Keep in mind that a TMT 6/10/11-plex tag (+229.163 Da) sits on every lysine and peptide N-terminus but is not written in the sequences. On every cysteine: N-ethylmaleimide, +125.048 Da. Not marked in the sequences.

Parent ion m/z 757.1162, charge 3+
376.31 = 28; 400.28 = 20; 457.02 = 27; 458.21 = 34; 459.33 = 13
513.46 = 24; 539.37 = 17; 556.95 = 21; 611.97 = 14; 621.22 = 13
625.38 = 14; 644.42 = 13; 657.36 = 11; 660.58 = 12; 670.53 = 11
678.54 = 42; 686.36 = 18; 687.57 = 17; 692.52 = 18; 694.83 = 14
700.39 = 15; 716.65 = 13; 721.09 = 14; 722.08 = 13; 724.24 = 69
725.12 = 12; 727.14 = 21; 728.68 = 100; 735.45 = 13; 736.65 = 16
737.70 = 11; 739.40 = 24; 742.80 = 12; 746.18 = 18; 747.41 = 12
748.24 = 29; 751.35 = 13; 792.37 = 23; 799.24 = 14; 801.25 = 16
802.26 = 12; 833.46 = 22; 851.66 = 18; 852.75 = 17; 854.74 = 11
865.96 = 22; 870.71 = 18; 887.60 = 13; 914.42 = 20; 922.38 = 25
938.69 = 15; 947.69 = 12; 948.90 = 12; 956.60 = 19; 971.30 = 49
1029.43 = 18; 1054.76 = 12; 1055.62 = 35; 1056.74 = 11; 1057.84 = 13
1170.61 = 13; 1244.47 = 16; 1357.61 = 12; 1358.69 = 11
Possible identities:
- KLVILSQDCFYK (prob. 99%)
Mods: only the fixed ones; Monoisotopic mass: 2268.3160 Da; Bonds covered: 10 of 11; Observed mass: 2268.327 Da
Peak annotations: {"376.31": "y1", "400.28": "b3^2", "457.02": "b4^2", "458.21": "y4^2", "513.46": "b5^2", "539.37": "y2", "556.95": "b6^2", "621.22": "b7^2", "678.54": "b8^2", "686.36": "y3", "700.39": "b2", "751.35": "precursor-H2O^3", "792.37": "b9^2", "865.96": "b10^2", "914.42": "y4", "947.69": "b11^2", "1029.43": "y5", "1244.47": "y7", "1357.61": "y8", "1358.69": "y8 13C"}

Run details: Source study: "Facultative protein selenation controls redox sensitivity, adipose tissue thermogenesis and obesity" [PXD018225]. Sample source (organism): Mus musculus. Digestion was done with trypsin. The instrument was LTQ Orbitrap Velos, and the fragmentation method was CID. Low-resolution MS/MS; allow 0.5 m/z on fragment masses.